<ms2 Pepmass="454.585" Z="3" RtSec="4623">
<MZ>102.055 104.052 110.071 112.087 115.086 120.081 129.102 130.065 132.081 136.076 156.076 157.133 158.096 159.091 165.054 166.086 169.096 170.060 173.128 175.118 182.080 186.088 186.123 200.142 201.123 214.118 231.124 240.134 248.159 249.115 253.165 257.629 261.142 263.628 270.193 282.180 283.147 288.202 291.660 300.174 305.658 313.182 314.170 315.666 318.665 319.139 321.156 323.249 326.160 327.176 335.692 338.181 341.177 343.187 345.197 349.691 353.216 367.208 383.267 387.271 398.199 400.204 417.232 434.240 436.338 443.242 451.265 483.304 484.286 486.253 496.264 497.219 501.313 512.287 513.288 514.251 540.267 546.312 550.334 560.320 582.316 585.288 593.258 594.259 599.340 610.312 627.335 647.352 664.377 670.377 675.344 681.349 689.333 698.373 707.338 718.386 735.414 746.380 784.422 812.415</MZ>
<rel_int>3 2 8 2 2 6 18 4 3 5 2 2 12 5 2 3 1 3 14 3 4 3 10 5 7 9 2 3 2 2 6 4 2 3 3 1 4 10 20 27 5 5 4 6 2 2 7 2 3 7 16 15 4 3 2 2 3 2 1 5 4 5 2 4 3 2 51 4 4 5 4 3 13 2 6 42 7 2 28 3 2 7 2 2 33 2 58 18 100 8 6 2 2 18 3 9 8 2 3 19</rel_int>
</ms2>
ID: WRGNLANVIRY (confidence 99%)
Mods: none
Bonds covered: 9 of 10
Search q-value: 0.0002
Observed mass: 1360.733 Da
Peaks accounted for:
y5	664.377
b5	627.335
y3	451.265
b4	514.251
a5	599.340
y4	550.334
b7	812.415
y5-NH3	647.352
b6	698.373
y2	338.181
internal NV-CO	186.123
y6-NH3	718.386
internal NV	214.118
y6	735.414
a6	670.377
y2-NH3	321.156
b5-NH3(2+)	305.658
Y immonium	136.076
a4	486.253
W immonium	159.091
b3	400.204
internal NVIR	483.304
b4(2+)	257.629
y3-NH3	434.240
b7-NH3(2+)	398.199
b6-NH3(2+)	341.177
b5(2+)	314.170
y1	182.080
internal AN	186.088
a7	784.422
b2-NH3	326.160
b2	343.187
internal IR	270.193
b5-NH3	610.312
R-NH3 immonium	112.087
b6-NH3	681.349
b6(2+)	349.691
b4-NH3(2+)	249.115

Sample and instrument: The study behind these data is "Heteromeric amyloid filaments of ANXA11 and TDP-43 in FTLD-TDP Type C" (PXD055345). The sample material stems from Homo sapiens. Sample conditions: material: prefrontal cortex, sarkosyl-insoluble filament extract; clinical group: FTLD-TDP type C; extract: sarkosyl-insoluble, chymotrypsin digest; fraction: 4. Enzymatic digestion was performed using chymotrypsin. Fragment spectra were generated by HCD and measured on Q Exactive Plus.